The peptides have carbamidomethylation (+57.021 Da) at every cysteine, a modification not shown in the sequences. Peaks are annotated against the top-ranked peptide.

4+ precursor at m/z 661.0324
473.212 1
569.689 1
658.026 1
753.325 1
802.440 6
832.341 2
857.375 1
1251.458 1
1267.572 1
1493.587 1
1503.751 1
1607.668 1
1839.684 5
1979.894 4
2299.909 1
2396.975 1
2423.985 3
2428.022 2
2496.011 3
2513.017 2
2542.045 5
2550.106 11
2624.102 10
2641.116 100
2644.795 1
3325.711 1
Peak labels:
* 802.440 = y7
* 1503.751 = y13
* 857.375 = y15 2+
* 2299.909 = y19
* 2428.022 = y20
* 2542.045 = y21
* 569.689 = b9 2+
* 1251.458 = b10
* 1493.587 = b12
* 1839.684 = b15
* 2423.985 = b20
* 832.341 = b21 3+
* 2641.116 = precursor
Putative peptide: VNKECCHGDLLECADDRAELAK and a calcium ion in place of two protons (+37.947 Da), position not fixed by the fragments
Confidence: toss-up, 40%
Measured neutral mass: 2640.100 Da

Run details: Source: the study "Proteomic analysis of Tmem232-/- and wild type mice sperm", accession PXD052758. This one is from Mus musculus. Recorded for this sample: material: sperm from caudal epididymis; time: 8 weeks old; multiplexed genotypes: Tmem232 knockout and wild type. Proteolysis was carried out with trypsin. Instrument used: timsTOF Pro. These are deconvoluted peaks, so an ion of higher charge, the precursor included, can appear at its 1+ m/z.